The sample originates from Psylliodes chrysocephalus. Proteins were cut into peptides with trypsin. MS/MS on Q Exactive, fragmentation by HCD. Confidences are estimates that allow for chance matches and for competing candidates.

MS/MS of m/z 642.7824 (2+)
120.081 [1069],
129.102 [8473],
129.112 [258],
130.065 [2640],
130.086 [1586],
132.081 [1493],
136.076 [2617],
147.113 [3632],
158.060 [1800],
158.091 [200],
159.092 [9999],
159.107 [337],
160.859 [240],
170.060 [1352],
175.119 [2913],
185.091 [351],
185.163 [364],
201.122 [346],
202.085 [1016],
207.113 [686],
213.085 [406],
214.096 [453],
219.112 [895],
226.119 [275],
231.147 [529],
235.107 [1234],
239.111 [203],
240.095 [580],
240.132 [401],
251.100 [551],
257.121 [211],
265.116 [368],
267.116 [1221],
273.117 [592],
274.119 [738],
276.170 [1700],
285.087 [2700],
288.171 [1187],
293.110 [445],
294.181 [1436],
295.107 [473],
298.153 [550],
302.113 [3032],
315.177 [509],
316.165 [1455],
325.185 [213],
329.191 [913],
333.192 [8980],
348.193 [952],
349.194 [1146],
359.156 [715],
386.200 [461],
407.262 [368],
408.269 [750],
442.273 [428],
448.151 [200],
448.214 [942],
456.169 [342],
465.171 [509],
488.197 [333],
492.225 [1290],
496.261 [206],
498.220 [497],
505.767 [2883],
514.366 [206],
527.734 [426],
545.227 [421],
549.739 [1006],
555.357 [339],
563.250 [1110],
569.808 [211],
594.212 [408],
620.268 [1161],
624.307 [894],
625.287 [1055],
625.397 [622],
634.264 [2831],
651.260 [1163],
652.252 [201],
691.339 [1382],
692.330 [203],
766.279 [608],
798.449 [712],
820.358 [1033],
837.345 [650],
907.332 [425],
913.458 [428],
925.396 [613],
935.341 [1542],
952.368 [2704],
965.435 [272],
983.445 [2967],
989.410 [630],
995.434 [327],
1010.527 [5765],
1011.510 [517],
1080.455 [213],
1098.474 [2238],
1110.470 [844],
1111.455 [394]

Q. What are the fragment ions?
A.
  159.092 imm W
  333.192 y2
  129.102 y1-18
  147.113 y1
  302.113 b2
  983.445 y7
  634.264 precursor-17^2+
  952.368 b7
  136.076 imm Y
  1098.474 y8
  130.086 y1-17
  935.341 b7-17
  316.165 y2-17
  691.339 y5
  492.225 y7^2+
  563.250 y4
  549.739 y8^2+
  448.214 y3
  274.119 a2
  359.156 int. KDD
  837.345 b6
  273.117 y4-18^2+
  465.171 b3
  545.227 y4-18
  594.212 b4
  488.197 int. EKDD
  965.435 y7-18
  1080.455 y8-18

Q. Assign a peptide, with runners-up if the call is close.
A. WDYEKDDWK
Confidence: 0.99
Other contenders: none found

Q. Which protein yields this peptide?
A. Cytochrome c oxidase subunit 4 (PSYICH_LOCUS10883, A0A9P0D333), residues 171 to 179.

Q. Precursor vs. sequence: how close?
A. Computed m/z 642.7802, giving +3.4 ppm error.

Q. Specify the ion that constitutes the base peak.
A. m/z 159.092 is identified as imm W, representing the immonium ion of tryptophan.

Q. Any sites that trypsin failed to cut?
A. missed=1; after K5.